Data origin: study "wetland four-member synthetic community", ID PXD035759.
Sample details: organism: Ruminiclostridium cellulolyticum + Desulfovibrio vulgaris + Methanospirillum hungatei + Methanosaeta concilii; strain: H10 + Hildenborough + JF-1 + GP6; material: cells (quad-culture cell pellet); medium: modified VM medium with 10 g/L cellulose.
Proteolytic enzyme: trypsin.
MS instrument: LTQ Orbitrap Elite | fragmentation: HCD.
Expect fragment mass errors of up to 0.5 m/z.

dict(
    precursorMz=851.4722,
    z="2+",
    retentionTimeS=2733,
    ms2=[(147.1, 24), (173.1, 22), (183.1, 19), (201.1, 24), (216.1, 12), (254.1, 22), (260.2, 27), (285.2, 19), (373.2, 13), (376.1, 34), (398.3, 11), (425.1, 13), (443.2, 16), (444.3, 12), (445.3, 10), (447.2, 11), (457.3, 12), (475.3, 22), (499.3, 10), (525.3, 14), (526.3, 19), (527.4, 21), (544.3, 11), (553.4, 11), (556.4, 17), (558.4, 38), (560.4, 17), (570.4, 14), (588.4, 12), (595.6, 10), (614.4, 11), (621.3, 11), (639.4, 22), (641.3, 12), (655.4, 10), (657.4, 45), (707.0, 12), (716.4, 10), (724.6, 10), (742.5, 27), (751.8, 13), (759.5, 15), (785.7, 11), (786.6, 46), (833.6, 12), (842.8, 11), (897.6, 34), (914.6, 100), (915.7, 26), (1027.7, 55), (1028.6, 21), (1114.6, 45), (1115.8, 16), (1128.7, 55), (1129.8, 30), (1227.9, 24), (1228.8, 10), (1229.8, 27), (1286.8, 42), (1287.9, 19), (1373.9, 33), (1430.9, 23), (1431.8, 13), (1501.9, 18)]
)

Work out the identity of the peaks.
y1 147.1 | y2 260.2 | y3 373.2 | y4 444.3 | y5 558.4 | y7 786.6 | y8 914.6 | y9 1027.7 | y10 1128.7 | y11 1229.8 | y12 1286.8 | y13 1373.9 | y14 1430.9 | y15 1501.9 | b2 201.1 | y8-NH3 897.6 | b2-H2O 183.1 | b3-H2O 254.1 | b5-H2O 398.3 | b7-H2O 556.4 | y6 or b8-H2O 657.4 | parent-H2O(2+) 842.8 | y8 isotope 915.7 | y9 isotope 1028.6 | y10 isotope 1129.8 | y12 isotope 1287.9 | y14 isotope 1431.8

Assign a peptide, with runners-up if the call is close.
ISAGSGTTIQEVNALLK (0.99)